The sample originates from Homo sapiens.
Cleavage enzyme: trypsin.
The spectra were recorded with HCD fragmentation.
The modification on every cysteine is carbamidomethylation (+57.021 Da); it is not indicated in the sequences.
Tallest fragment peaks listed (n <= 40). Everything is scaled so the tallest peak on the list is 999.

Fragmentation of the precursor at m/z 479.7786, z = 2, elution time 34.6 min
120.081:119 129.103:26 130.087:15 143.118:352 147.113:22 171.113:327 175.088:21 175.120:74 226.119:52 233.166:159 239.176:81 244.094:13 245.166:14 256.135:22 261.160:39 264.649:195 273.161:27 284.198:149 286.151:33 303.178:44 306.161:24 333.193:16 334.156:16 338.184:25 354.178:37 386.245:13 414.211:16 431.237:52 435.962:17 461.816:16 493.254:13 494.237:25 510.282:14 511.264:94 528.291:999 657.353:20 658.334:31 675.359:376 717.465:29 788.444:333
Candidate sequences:
1. AVLFPQQR | 99%
Mods: none; Formula: C44H71N13O11; Theoretical neutral mass: 957.5396 Da; Share of listed intensity explained: 90%; Source protein: Helicase SRCAP (SRCAP, Q6ZRS2); Position in protein: 1958-1965; Organism: Homo sapiens; Neutral mass: 957.543 Da; Residues whose order the peaks leave open: A1-V2
Assignments: 120.081 is imm F, 143.118 is a2+, 171.113 is b2+, 175.120 is y1+, 226.119 is int PQ, 233.166 is int LF-CO, 256.135 is y4-NH3++, 261.160 is int LF, 264.649 is y4++, 284.198 is b3+, 286.151 is y2-NH3+, 303.178 is y2+, 338.184 is y5++, 354.178 is int PQQ, 414.211 is y3-NH3+, 431.237 is y3+, 510.282 is y4-H2O+, 511.264 is y4-NH3+, 528.291 is y4+, 658.334 is y5-NH3+, 675.359 is y5+, 788.444 is y6+